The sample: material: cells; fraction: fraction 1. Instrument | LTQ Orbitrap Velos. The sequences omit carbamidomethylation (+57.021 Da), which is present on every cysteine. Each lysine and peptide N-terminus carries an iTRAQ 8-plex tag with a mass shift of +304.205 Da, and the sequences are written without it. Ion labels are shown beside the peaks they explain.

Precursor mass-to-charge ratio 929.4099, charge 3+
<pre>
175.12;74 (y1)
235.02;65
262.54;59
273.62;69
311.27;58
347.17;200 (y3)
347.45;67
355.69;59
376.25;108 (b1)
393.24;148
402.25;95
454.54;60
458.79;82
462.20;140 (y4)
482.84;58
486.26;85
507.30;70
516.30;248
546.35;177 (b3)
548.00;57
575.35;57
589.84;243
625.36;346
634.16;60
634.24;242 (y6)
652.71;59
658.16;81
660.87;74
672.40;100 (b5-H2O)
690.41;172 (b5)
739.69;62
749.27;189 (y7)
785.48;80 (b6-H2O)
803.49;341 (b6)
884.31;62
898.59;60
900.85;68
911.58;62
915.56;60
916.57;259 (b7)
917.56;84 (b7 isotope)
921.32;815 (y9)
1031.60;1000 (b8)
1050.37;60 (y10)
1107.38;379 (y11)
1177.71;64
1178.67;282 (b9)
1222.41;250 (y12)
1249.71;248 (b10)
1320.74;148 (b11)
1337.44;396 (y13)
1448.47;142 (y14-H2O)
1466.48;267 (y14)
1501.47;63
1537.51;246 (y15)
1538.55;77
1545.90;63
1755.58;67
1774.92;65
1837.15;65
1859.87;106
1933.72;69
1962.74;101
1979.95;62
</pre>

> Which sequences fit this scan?
AGIGSILDFAAEDDGEGDDGDDGDR [near certain, 99%]

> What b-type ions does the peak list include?
b1, b3, b5, b6, b7, b8, b9, b10 and b11.

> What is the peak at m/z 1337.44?
What appears at m/z 1337.44 is y13, namely the last 13 residues (DDGEGDDGDDGDR), charge 1+.

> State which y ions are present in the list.
y1, y3, y4, y6, y7, y9, y10, y11, y12, y13, y14 and y15.